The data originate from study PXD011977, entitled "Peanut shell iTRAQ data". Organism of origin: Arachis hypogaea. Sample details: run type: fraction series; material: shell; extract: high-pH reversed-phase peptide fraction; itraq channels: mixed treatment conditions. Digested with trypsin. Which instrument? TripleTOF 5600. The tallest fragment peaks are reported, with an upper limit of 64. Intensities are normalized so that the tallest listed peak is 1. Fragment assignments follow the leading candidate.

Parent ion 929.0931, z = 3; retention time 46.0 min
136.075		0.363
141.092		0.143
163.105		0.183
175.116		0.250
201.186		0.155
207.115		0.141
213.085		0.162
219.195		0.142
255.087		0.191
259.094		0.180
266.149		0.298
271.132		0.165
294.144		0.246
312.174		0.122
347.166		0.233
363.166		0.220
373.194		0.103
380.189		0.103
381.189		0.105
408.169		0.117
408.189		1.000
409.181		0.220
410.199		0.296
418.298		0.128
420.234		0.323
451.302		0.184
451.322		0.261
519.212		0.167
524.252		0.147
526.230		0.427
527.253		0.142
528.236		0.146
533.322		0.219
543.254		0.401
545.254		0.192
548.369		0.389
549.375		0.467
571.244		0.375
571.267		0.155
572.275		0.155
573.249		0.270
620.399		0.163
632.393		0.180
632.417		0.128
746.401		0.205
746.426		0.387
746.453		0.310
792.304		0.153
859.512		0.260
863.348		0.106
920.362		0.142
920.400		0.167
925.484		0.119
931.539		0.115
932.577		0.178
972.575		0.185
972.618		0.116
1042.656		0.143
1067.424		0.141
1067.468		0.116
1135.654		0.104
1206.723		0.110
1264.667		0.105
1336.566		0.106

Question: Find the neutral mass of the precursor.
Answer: The calculation (m/z − 1.00728) × 3 returns 2784.257 Da.

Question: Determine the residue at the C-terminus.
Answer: It is arginine (R).

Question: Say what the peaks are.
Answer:
175.116 y1
347.166 y3
519.212 y5
792.304 y8
863.348 y9
920.362 y10
1067.424 y11
1336.566 y14
420.234 b1
533.322 b2
632.393 b3
746.426 b4
859.512 b5
972.618 b6
1135.654 b7
1206.723 b8
136.075 immonium Y

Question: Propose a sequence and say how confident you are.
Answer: [iTRAQ8plex]-DLVNILYAENGPDFGAASDGDGDR
Assignment confidence: near certain

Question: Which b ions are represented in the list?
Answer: b1, b2, b3, b4, b5, b6, b7 and b8.

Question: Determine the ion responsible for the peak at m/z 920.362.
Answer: The m/z 920.362 peak is y10, meaning the last 10 residues (GAASDGDGDR), charge 1+.

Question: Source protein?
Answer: phosphoglucomutase (alpha-D-glucose-1,6-bisphosphate-dependent) (DS421_19g675230, A0A6B9VF09), residues 333 to 356 (not unique: other genes encoding it, 2).